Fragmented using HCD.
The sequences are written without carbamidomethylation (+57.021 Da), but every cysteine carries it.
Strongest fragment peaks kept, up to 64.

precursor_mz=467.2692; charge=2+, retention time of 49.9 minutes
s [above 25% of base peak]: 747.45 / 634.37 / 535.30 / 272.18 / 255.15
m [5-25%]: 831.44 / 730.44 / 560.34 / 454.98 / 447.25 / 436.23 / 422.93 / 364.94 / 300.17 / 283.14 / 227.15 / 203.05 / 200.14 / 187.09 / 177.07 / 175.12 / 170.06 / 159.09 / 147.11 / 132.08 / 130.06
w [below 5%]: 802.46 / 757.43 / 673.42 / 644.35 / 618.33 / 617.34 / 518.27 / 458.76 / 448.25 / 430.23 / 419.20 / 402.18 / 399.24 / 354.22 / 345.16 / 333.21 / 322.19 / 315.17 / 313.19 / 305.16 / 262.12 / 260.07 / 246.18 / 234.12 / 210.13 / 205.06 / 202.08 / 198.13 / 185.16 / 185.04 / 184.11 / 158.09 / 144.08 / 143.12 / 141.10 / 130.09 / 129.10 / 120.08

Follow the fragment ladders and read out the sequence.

The precursor, m/z 467.2692 with charge state 2+, has neutral mass 932.524 Da.

y series, read from the C-terminus, starting from water plus a proton (19.018):
y1 175.12: +156.10 = R
y2 322.19: +147.07 = F
y3 436.23: +114.04 = N
y4 535.30: +99.07 = V
y5 634.37: +99.07 = V
y6 747.45: +113.08 = L/I
How far from the last y ion to MH+? 186.08 = W

b ladder, read from the N-terminal end, beginning with a proton (1.007):
b2 300.17: +299.16 = possibly L/I + W (order not shown)
b3 399.24: +99.07 = V

So the match is WIVVNFR, and its mass works out to 932.523 Da. Telling L from I takes more than these masses.

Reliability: 0.99
Peak labels:
  634.37 y(5)
  272.18 a(2)
  747.45 y(6)
  535.30 y(4)
  159.09 imm W
  300.17 b(2)
  436.23 y(3)
  175.12 y(1)
  419.20 y(3)-NH3
  458.76 p-NH3 2+
  305.16 y(2)-NH3
  120.08 imm F
  313.19 int(VVN)
  322.19 y(2)
  617.34 y(5)-NH3
  234.12 int(NF-CO)
  518.27 y(4)-NH3
  262.12 int(NF)
  158.09 y(1)-NH3
  399.24 b(3)